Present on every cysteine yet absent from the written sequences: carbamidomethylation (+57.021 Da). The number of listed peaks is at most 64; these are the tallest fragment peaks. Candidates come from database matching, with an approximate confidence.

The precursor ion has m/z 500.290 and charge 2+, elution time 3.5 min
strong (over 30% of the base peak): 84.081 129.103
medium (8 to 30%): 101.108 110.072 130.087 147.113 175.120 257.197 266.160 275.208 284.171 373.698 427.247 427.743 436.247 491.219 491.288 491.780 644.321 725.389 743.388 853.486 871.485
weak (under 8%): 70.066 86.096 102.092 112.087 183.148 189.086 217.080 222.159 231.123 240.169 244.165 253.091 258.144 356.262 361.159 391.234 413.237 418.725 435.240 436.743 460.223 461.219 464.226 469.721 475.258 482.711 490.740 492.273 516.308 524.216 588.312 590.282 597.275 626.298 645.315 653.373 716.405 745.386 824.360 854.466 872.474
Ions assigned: {"84.081": "immonium K-NH3", "101.108": "a1", "110.072": "immonium H", "129.103": "y1-H2O", "130.087": "y1-NH3", "147.113": "y1", "240.169": "b2-NH3", "257.197": "b2", "266.160": "y2-H2O", "284.171": "y2", "356.262": "b3", "418.725": "b7-NH3^2+", "427.247": "b7^2+", "436.247": "y7^2+", "460.223": "int(VTCV)", "491.288": "precursor-H2O^2+", "491.780": "precursor-NH3^2+", "626.298": "y5-H2O", "644.321": "y5", "716.405": "b6", "725.389": "y6-H2O", "743.388": "y6", "853.486": "b7", "854.466": "y7-NH3", "871.485": "y7"}
Ranked matches:
- KKVTCVHK (confidence 99%)
Modifications: only the fixed ones
Share of listed intensity explained: 73%
Cleavages seen: 5 of 7
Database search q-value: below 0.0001
Protein match: Isocitrate dehydrogenase [NAD] subunit, mitochondrial (A0A7M7QYD1)
Residues: 203-210
Measured neutral mass: 998.565 Da

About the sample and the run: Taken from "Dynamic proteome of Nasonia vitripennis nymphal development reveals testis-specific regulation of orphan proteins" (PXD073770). Organism(s): Nasonia vitripennis. Protein cleavage by trypsin. Mass spectrometer used: Q Exactive HF.